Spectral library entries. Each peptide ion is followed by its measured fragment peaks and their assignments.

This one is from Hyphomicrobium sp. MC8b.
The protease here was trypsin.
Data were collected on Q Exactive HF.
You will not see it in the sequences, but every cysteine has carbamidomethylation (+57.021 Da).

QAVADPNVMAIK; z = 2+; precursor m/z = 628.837
101.071   151 a1
104.053   135 Imm-M
110.071   124
115.086   277
120.080   91
129.102   532 y1-H2O
130.086   269 y1-NH3
130.289   73
136.075   113
143.081   335
143.117   82 internal-AV-CO
147.113   501 y1
154.098   491
155.081   668
171.113   139 internal-AV
172.108   831 a2
175.119   142
182.092   838 b2-H2O
183.076   287 b2-NH3
200.103   614 b2
212.103   507 internal-PN
212.540   265
212.561   98
254.149   592
260.196   245 y2
266.150   92
281.160   254 b3-H2O
282.144   872 b3-NH3
283.176   148
299.170   378 b3
311.172   711 internal-PNV
331.233   310 y3
352.196   162 b4-H2O
386.721   101 y7(2+)
442.214   149
462.274   395 y4
467.224   719 b5-H2O
496.222   117
497.232   95
513.251   477 internal-PNVMA
561.335   87 y5
626.335   96 internal-PNVMAI
678.319   297 b7-H2O
699.310   108
734.381   85
735.383   130
736.382   150
772.435   999 y7
777.386   150 b8-H2O
958.499   135 y9
979.470   113 b10-H2O
1057.571   158 y10
1069.511   85
Assignment confidence: 0.99

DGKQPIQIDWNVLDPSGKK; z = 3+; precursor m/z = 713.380
147.113   98 y1
159.092   335 Imm-W
175.119   101
180.101   47
183.149   115 internal-PI-CO
185.165   186 internal-VL-CO
186.123   202 internal-GK
197.129   43
201.123   43 internal-ID-CO
205.097   28
207.111   29
211.143   38 internal-PI
213.159   43 internal-VL
216.096   42
222.124   44
225.122   31
226.154   35
229.118   80 internal-ID
242.150   99 internal-IQ
244.106   29
258.661   30 y5(2+)
273.156   37 a3
274.119   33 internal-DW-CO
283.140   143 b3-H2O
284.103   45
301.153   33 b3
302.114   40 internal-DW
305.140   41
306.179   46
332.228   38 y3
339.203   184 internal-QPI
357.174   73 internal-QID
370.209   236 internal-PSGK
388.218   38
411.197   94 b4-H2O
412.184   77 b4-NH3
419.263   40 y4
429.208   217 b4
498.302   47 y5-H2O
516.314   999 y5
526.260   37 b5
567.315   86 internal-PIQID
613.324   32 y6-H2O
621.341   29 b6-H2O
622.325   36 b6-NH3
631.343   195 y6
639.344   117 b6
744.427   225 y7
749.395   29 b7-H2O
750.378   32 b7-NH3
767.399   88 b7
790.447   45
791.461   79
811.427   37
843.489   119 y8
880.490   34 b8
957.529   130 y9
995.517   139 b9
1015.596   40
1016.607   92
1143.602   33 y10
1258.642   94 y11
1295.646   32 b11
1374.737   36
Assignment confidence: 0.99

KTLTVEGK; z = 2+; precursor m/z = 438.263
72.081   50 Imm-V
84.081   999 Imm-K-NH3
86.096   31 Imm-L/I
101.107   30 a1
102.055   27 Imm-E
110.072   31
120.081   30
129.102   623 y1-H2O
130.087   36 y1-NH3
143.118   43
147.113   93 y1
175.118   95
186.124   32 y2-H2O
201.124   35
204.134   170 y2
212.855   94
215.140   32
298.176   106
305.100   28
315.166   90 y3-H2O
333.180   44 y3
533.295   42 y5
658.520   32
747.421   31 y7
Assignment confidence: 0.99

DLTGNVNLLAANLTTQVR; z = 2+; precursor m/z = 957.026
136.076   58
141.102   24
159.077   36 internal-TG
159.091   43
169.098   26
169.133   27
172.072   47 internal-GN
175.119   223 y1
183.149   27
186.124   68 internal-NV-CO
197.128   25 internal-LT-H2O
201.123   208 a2
211.143   27
214.118   78 internal-NV
215.139   51 internal-LT
228.134   63 internal-NL
229.119   141 b2
271.139   28 internal-GNV
273.119   144 internal-TGN
274.186   84 y2
312.155   64 b3-H2O
330.166   68 b3
369.177   76 b4-H2O
372.188   57 internal-TGNV
396.188   24
402.246   58 y3
413.215   26
456.208   25
466.194   28
469.205   72
481.239   25
483.220   42 b5-H2O
484.203   113 b5-NH3
486.265   26 y4-NH3
498.270   27
501.230   66 b5
503.293   112 y4
555.277   63
565.264   51
582.286   87 b6-H2O
583.277   69 b6-NH3
594.322   27
599.315   25
600.299   132 b6
604.345   184 y5
652.299   41
697.317   59 b7-NH3
717.427   97 y6
810.393   63 b8-NH3
827.425   64 b8
831.468   278 y7
885.476   25 y8-NH3
902.506   519 y8
973.543   999 y9
1069.592   28 y10-NH3
1086.627   852 y10
1096.600   49
1199.712   334 y11
1296.733   113 y12-NH3
1313.754   778 y12
1324.730   56
1412.818   179 y13
1583.894   81 y15
1584.873   64
Assignment confidence: 0.99

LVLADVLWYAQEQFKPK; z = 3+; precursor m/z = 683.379
141.102   34
147.113   22 y1
157.133   75 internal-LA-CO
159.091   191 Imm-W
185.128   104 internal-LA
185.165   999 a2
187.089   27
187.107   131 internal-DV-CO
200.102   35 internal-AQ
213.159   418 b2
215.102   102 internal-DV
226.155   63 y2-H2O
235.107   19 internal-YA
240.098   28 internal-QE-H2O
241.081   20
244.165   248 y2
258.108   72 internal-QE
272.174   38
276.170   60 internal-FK
286.139   265 internal-ADV
300.154   465 internal-LAD
322.155   35 internal-WY-CO
326.241   25 b3
328.186   94 internal-DVL
329.145   21 internal-AQE
350.150   19 internal-WY
354.207   32
363.165   21 internal-YAQ
369.140   81
371.228   210
372.259   99 y3
386.166   36 internal-QEQ
399.224   242 internal-VLAD
404.231   21 internal-QFK
413.240   26
421.186   25 internal-WYA
457.204   28 internal-AQEQ
467.286   22
484.313   65 a5
492.207   36 internal-YAQE
512.302   64 b5
514.268   21 internal-DVLW
519.335   30
585.300   35
604.270   30
620.267   23
630.361   20 y5-NH3
647.388   32 y5
662.827   22
698.387   26
748.364   28
750.308   23
767.330   68
776.424   61 y6
887.466   36 y7-NH3
895.428   26
904.486   80 y7
975.524   240 y8
1138.588   357 y9
1324.666   279 y10
1437.745   69 y11
Assignment confidence: 0.99